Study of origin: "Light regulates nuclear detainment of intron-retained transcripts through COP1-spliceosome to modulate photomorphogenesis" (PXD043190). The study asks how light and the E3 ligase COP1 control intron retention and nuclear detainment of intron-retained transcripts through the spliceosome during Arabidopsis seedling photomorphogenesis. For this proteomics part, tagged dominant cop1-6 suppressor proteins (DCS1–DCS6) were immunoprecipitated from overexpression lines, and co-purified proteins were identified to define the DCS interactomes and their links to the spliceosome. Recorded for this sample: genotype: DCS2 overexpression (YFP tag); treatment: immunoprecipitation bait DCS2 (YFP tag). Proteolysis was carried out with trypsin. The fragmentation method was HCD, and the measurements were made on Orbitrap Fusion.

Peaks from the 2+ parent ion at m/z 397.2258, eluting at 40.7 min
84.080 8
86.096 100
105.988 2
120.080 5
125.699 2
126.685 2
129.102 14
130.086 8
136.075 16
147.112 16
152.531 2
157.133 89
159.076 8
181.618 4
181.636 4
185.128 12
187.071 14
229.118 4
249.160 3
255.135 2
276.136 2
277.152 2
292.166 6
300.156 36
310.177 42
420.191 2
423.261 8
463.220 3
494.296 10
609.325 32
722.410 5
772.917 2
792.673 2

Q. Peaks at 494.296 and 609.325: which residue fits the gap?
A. The match is aspartate (D): gap 115.029, residue mass 115.027.

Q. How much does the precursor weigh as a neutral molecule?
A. 792.437 Da. Working: subtract the proton mass 1.00728 from the m/z, then multiply by 2.

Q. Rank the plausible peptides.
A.
  ALDALYK - very strong, 99%

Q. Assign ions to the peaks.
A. imm K-NH3 (84.080), imm L/I (86.096), y_1-H2O (129.102), y_1-NH3 (130.086), imm Y (136.075), y_1 (147.112), a_2 (157.133), internal-DA-CO (159.076), b_2 (185.128), internal-DA (187.071), internal-LD (229.118), y_2-H2O (292.166), b_3 (300.156), y_2 (310.177), y_3 (423.261), internal-DALY (463.220), y_4 (494.296), y_5 (609.325), y_6 (722.410)

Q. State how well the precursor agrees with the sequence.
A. The mass error is -1.4 ppm, as the calculated m/z is 397.2264.